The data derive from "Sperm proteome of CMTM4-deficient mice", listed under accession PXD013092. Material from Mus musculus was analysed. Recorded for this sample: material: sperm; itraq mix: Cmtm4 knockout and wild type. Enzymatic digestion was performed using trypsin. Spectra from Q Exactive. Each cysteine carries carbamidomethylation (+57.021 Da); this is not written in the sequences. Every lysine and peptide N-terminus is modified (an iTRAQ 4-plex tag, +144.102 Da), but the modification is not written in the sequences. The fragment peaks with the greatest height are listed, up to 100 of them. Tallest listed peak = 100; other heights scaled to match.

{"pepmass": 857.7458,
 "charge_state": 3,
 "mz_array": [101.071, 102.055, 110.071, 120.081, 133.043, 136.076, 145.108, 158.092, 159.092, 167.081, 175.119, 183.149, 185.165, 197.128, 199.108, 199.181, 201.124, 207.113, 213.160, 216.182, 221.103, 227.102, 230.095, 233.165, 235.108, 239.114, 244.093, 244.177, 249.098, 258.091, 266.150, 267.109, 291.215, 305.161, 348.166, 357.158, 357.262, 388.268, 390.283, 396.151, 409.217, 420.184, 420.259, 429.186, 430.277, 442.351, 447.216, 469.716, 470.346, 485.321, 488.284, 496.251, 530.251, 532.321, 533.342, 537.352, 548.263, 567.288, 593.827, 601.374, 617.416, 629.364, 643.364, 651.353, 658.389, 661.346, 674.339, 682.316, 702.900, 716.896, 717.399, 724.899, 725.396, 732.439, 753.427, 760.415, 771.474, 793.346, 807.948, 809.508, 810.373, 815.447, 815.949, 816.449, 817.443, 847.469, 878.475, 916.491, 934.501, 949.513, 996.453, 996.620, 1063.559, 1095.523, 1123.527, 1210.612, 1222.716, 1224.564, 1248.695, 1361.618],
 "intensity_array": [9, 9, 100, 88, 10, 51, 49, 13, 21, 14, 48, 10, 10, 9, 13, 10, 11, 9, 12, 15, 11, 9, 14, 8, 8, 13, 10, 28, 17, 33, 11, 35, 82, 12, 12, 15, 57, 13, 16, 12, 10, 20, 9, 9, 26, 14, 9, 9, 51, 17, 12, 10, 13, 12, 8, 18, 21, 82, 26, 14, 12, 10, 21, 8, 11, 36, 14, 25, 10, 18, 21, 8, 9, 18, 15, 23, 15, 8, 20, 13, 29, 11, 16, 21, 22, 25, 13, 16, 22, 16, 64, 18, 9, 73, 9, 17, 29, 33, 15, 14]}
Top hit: VLIFDDSFEHEVWQDASSFR
Confidence in the match: confident, 99%
Could also be: nothing close
Modifications: only the fixed ones; Molecular formula: C115[13C]3H167N28[15N]O36; Monoisotopic mass: 2570.2200 Da; Explained intensity: 53%; Cleavages seen: 17 of 19; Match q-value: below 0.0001
Annotated peaks: y1 +R (175.119); y3 +SF (409.217); y4 +S (496.251); y5 +A (567.288); y6 +D (682.316); y7 +Q (810.373); y8 +W (996.453); y9 +V (1095.523); y9²⁺ (548.263); y10 +E (1224.564); y11 +H (1361.618); b1 +V (244.177); b2 +L (357.262); b3 +I (470.346); b4 +F (617.416); b5 +D (732.439); b6 +D (847.469); b7 +S (934.501); b9 +FE (1210.612); b10²⁺ +H (674.339); y1-NH3 (158.092); y2-NH3 (305.161); y7-NH3 (793.346); b7-H2O (916.491); b8-H2O (1063.559); a1 (216.182); a3 (442.351); internal SF-CO (207.113); internal SF (235.108); internal EH-CO (239.114); internal QD (244.093); internal EH-H2O (249.098); internal EH (267.109); internal EHE (396.151); Q immonium (101.071); E immonium (102.055); H immonium (110.071); F immonium (120.081); W immonium (159.092); tag ion (145.108)